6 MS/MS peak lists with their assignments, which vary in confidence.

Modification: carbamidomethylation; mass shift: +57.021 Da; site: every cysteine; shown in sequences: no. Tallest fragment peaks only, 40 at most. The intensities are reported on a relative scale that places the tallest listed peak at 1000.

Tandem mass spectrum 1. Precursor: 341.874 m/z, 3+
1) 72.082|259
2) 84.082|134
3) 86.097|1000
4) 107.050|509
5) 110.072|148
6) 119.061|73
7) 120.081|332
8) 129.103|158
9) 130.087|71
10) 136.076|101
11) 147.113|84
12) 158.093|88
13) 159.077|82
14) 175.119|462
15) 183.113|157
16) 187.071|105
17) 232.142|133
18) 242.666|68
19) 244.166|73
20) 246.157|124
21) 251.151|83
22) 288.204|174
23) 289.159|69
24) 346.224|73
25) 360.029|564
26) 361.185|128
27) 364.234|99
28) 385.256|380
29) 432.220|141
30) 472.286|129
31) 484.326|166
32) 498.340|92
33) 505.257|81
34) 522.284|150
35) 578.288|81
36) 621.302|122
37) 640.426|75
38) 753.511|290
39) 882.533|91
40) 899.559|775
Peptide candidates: unassigned

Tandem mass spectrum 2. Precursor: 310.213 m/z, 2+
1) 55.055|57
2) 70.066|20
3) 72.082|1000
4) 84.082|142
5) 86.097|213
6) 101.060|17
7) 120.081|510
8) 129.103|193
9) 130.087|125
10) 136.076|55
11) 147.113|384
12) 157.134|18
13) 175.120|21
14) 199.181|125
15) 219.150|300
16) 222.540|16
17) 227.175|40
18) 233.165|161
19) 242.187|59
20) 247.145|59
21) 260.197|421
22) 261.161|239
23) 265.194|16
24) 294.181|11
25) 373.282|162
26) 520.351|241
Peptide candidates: not identified

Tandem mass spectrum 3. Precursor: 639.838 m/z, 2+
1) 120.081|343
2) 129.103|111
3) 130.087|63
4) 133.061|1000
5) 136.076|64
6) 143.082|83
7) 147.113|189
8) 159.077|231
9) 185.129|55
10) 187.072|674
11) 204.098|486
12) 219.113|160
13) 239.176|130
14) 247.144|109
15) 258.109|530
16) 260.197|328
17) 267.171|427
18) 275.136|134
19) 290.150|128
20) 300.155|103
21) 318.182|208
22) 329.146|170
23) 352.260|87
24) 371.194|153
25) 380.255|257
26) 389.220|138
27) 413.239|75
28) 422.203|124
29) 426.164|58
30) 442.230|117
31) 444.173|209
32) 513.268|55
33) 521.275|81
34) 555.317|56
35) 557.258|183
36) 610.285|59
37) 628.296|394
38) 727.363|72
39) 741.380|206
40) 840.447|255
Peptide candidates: no peptide assigned

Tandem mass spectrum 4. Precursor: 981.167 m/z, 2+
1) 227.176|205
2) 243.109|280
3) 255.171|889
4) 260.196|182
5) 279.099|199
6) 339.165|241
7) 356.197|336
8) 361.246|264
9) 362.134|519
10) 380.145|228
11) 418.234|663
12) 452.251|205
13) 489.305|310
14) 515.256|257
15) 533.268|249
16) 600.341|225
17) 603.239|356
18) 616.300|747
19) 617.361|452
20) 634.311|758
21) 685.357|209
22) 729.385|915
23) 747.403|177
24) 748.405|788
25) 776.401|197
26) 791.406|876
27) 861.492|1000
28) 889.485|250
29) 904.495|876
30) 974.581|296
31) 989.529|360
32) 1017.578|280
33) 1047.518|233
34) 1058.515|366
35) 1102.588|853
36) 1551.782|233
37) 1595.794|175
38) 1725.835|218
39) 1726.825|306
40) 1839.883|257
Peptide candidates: no confident match

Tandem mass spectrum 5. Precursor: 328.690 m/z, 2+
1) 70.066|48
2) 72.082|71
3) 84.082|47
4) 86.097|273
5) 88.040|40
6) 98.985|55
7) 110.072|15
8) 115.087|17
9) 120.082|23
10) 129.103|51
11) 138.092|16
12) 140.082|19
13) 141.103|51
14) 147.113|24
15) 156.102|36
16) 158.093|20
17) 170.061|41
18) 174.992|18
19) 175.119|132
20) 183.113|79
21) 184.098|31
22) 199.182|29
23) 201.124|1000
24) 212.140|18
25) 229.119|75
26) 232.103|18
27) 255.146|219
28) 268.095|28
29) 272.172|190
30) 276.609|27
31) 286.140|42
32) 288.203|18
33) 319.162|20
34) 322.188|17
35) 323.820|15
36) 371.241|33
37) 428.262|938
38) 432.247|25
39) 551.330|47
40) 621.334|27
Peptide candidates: unknown

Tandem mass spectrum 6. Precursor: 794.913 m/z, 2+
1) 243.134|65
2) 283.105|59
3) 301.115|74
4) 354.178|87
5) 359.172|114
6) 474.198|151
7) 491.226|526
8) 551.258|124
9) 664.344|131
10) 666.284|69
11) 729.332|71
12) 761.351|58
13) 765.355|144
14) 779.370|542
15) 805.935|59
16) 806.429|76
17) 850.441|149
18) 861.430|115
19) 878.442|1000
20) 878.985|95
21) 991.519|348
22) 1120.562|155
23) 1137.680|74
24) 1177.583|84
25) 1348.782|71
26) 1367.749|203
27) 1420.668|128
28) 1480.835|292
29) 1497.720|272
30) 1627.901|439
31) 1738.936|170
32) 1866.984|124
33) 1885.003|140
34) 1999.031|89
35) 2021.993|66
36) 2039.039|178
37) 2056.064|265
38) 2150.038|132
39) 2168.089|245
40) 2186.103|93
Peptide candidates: no peptide assigned

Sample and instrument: The biological material was derived from Sordaria macrospora. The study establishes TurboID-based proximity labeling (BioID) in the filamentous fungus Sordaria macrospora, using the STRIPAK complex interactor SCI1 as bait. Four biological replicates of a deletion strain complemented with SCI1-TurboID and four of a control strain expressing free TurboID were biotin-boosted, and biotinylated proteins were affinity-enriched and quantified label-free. Proteins were proteolysed with trypsin. Spectra from Q Exactive HF. The peak lists were processed by MaxQuant, which moves fragments of known charge to their 1+ m/z.